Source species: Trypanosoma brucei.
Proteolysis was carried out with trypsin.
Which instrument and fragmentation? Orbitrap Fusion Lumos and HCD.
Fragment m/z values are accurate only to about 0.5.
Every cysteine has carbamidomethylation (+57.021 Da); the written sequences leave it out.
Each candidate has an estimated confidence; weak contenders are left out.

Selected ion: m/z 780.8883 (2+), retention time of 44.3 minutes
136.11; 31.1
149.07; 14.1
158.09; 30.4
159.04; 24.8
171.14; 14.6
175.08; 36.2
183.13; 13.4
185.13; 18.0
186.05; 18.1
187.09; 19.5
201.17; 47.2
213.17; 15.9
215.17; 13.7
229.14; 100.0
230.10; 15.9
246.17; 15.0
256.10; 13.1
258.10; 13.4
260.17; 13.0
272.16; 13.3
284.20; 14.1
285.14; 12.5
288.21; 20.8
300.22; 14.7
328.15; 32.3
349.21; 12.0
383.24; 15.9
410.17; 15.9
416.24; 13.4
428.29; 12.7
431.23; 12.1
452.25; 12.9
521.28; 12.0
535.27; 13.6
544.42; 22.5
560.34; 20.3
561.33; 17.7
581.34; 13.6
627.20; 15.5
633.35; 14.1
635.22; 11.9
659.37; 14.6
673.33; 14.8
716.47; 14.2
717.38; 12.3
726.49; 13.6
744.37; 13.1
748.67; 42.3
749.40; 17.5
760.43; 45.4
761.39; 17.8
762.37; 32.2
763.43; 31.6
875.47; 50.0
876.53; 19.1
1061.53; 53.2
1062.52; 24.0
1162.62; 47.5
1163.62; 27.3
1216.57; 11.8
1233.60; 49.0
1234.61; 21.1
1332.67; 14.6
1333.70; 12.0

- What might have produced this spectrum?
  VEVATWDSEQQLR [99%]

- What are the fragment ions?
  y1-17 (158.09) | y1 (175.08) | a2 (201.17) | b2 (229.14) | y2 (288.21) | a3 (300.22) | b3 (328.15) | y3 (416.24) | y4 (544.42) | y5 (673.33) | y6 (760.43) | y6 M+1 (761.39) | y7 (875.47) | y7 M+1 (876.53) | y8 (1061.53) | y8 M+1 (1062.52) | y9 (1162.62) | y9 M+1 (1163.62) | y10-17 (1216.57) | y10 (1233.60) | y10 M+1 (1234.61) | y11 (1332.67) | y11 M+1 (1333.70)

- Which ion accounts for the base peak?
  The m/z 229.14 peak is b2, meaning the first 2 residues (VE), charge 1+.

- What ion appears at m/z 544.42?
  m/z: 544.42 | Ion: y4 | Description: the last 4 residues (QQLR), charge 1+

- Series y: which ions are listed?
  y1, y2, y3, y4, y5, y6, y7, y8, y9, y10 and y11.